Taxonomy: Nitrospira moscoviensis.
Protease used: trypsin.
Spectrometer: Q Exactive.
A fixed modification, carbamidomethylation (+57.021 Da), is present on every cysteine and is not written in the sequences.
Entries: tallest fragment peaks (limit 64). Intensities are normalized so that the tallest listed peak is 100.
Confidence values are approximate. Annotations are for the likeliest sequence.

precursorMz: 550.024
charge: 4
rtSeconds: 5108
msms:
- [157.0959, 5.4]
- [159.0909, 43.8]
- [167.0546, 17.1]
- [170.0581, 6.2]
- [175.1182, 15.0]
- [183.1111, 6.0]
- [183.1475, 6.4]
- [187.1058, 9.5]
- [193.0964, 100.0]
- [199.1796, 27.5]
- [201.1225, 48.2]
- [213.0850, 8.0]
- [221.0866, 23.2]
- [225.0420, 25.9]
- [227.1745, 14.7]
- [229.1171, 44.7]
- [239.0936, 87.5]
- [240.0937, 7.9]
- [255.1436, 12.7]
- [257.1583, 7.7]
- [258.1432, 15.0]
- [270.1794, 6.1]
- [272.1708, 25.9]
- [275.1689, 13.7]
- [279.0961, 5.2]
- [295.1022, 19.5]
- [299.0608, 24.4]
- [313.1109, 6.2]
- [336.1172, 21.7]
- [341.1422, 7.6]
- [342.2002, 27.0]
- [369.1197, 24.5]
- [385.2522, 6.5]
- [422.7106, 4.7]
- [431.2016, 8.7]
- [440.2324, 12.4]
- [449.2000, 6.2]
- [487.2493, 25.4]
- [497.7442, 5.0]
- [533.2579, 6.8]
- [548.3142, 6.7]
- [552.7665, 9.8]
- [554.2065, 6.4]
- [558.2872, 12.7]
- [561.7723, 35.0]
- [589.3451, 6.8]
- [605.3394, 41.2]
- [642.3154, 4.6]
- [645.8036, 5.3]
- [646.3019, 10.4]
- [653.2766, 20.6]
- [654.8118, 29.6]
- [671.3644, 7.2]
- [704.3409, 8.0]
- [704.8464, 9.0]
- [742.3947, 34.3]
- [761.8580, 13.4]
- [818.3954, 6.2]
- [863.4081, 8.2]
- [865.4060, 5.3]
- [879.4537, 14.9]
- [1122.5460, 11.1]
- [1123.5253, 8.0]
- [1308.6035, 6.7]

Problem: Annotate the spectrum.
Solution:
y1 +R: 175.1182
y2 +P: 272.1708
y3 +I: 385.2522
y4 +Y: 548.3142
y5 +G: 605.3394
y6 +H: 742.3947
y7 +H: 879.4537
y7 2+: 440.2324
y8 2+ +D: 497.7442
y9 2+ +A: 533.2579
y10 +G: 1122.5460
y10 2+: 561.7723
y11 +W: 1308.6035
y11 2+: 654.8118
y12 2+ +V: 704.3409
y13 2+ +D: 761.8580
y14 2+ +I: 818.3954
b2 +GY: 221.0866
b3 +D: 336.1172
b4 +L: 449.2000
y2-NH3: 255.1436
y10-H2O 2+: 552.7665
y11-H2O 2+: 645.8036
y11-NH3 2+: 646.3019
a2: 193.0964
internal LL-CO: 199.1796
internal DL-CO: 201.1225
internal LL: 227.1745
internal DL: 229.1171
internal YD: 279.0961
internal DLL: 342.2002
immonium W: 159.0909
y12 2+ 13C: 704.8464

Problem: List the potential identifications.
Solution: GYDLLIDVWGADHHGYIPR - confident, 99%

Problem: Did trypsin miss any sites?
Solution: It has none.

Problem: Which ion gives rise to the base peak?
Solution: The signal at m/z 193.0964 is annotated a2: the first 2 residues (GY), charge 1+, minus CO.

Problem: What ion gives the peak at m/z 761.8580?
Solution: At m/z 761.8580: y13 2+, corresponding to the last 13 residues (DVWGADHHGYIPR), charge 2+.